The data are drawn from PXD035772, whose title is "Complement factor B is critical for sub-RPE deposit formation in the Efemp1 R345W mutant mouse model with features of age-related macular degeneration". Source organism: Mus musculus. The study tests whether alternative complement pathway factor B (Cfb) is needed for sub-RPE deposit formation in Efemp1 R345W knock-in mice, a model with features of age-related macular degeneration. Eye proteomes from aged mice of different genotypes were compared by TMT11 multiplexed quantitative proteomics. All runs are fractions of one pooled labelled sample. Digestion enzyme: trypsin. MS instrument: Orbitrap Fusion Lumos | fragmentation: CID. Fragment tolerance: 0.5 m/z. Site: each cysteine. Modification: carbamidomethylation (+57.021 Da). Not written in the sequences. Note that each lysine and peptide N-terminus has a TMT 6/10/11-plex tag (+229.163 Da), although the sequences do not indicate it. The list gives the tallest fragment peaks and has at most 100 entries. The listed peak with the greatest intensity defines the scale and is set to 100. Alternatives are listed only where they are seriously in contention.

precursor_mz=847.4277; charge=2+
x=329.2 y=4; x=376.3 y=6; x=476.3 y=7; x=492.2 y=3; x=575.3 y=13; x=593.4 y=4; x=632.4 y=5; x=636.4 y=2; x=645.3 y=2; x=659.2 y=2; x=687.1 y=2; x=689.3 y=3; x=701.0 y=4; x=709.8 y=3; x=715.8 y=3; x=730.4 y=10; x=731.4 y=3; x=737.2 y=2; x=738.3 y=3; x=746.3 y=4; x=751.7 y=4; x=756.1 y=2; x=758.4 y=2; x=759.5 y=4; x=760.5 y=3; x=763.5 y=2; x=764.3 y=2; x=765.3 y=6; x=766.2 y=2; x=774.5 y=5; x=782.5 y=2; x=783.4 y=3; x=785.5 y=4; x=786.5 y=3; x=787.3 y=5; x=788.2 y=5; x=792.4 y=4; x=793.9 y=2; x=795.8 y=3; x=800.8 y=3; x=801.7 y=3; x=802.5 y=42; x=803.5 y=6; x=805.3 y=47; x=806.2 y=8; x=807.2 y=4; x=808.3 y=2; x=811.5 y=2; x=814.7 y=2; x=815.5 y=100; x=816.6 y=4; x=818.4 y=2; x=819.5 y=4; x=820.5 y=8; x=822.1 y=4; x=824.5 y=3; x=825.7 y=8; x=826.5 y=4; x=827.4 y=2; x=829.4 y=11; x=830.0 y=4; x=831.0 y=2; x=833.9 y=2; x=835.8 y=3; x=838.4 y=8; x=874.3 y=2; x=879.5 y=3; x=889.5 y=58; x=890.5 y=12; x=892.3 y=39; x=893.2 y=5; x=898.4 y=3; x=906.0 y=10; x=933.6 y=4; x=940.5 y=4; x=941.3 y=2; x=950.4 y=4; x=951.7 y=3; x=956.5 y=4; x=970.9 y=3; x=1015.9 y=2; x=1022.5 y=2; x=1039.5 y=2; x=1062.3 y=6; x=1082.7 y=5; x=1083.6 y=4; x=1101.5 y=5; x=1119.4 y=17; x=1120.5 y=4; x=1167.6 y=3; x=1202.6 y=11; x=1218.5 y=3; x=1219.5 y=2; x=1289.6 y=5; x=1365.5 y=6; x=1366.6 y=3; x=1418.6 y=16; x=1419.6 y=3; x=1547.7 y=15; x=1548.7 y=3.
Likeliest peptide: VFVGGLSPDTSEEQ (confidence 99%)
Molecular formula: C71[13C]4H117N16[15N]O27
Monoisotopic mass: 1692.8409 Da
Error: -0.1 ppm
Explained intensity: 52%
From protein: Heterogeneous nuclear ribonucleoprotein D-like (Hnrnpdl, Q9Z130)
Specificity: one end was not made by the enzyme
Residues whose order the peaks leave open: P8-D9
Fragment annotation:
329.2 b1+
476.3 b2+
492.2 y4+
575.3 b3+
632.4 b4+
689.3 b5+
774.5 a6+
787.3 y7-H2O+
788.2 y7-NH3+
802.5 b6+
803.5 b6+ isotope
805.3 y7+
806.2 y7+ isotope
838.4 prec-H2O++
874.3 y8-H2O+
889.5 b7+
890.5 b7+ isotope
892.3 y8+
893.2 y8+ isotope
1101.5 b9+
1119.4 y11+
1120.5 y11+ isotope
1202.6 b10+
1218.5 y12+
1219.5 y12+ isotope
1289.6 b11+
1365.5 y13+
1366.6 y13+ isotope
1418.6 b12+
1419.6 b12+ isotope
1547.7 b13+
1548.7 b13+ isotope